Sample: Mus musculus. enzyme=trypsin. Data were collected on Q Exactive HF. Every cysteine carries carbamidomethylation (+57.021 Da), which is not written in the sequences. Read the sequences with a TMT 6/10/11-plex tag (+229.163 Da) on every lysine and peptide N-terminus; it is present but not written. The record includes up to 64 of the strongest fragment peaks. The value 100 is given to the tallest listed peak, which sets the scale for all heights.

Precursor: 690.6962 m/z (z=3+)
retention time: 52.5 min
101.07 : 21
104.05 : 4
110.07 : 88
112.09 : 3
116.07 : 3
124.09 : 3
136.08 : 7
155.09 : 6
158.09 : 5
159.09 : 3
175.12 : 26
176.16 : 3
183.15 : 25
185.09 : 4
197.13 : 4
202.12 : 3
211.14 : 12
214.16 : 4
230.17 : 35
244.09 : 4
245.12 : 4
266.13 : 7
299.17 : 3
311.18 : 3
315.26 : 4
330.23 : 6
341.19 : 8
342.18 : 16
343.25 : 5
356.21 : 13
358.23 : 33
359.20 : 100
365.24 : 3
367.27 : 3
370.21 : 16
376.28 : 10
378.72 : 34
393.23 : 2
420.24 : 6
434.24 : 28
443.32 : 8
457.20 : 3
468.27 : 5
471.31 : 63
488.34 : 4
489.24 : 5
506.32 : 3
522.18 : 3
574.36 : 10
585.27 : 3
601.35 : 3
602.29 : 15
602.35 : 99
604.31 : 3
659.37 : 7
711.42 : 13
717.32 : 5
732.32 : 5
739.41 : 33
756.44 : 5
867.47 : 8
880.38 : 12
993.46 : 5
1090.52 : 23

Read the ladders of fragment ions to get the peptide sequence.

The neutral mass calculated from the precursor m/z 690.6962 and charge 3+ is 2069.067 Da.

From a start of water plus a proton (19.018), the y ions read from the C-terminal end:
y1 175.12: +156.10 = R
y3 359.20: +184.08 = a gap (could be P + S, in either order)
y5 602.29: +243.09 = a gap (could be D + Q, or E + N, or G + W, in either order)
y6 717.32: +115.03 = D
y7 880.38: +163.06 = Y
y8 993.46: +113.08 = L/I
y9 1090.52: +97.06 = P
Difference between MH+ and the last y ion: 979.55 = a gap that this step does not resolve

The b-ion series, read from the N-terminus, with a start of 1.007 (one proton):
b1 358.23: +357.22 = Q with the terminal +229.16
b2 471.31: +113.08 = L/I
b3 602.35: +131.04 = M
b4 739.41: +137.06 = H
b5 867.47: +128.06 = Q

Given the precursor mass, the b ion at 867.47 and the y ion at 1090.52 break bonds that are 113.09 apart: L/I

Sequence with mass gaps: QLMHQLPLYD[243.09 Da][184.08 Da]R. L is written for L/I.

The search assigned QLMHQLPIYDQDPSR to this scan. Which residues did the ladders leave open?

243.09 Da is QD, whose residues add up to 243.086.
184.08 Da is PS, whose residues add up to 184.085.
Calculated mass 2069.057 Da; observed 2069.067 Da.

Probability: 99%
Fragment ions: 175.12 [y1], 359.20 [y3], 602.29 [y5], 717.32 [y6], 880.38 [y7], 993.46 [y8], 1090.52 [y9], 358.23 [b1], 471.31 [b2], 602.35 [b3], 739.41 [b4], 370.21 [b4^2], 867.47 [b5], 434.24 [b5^2], 158.09 [y1-17], 245.12 [y2-17], 341.19 [y3-18], 342.18 [y3-17], 457.20 [y4-17], 585.27 [y5-17], 330.23 [a1], 443.32 [a2], 574.36 [a3], 711.42 [a4], 183.15 [internal LP-28], 185.09 [internal PS], 211.14 [internal LP], 244.09 [internal DQ], 266.13 [internal HQ], 489.24 [internal PIYD], 522.18 [internal YDQD], 732.32 [internal PIYDQD], 101.07 [imm Q], 104.05 [imm M], 110.07 [imm H], 112.09 [imm R-17], 136.08 [imm Y], 230.17 [intact tag]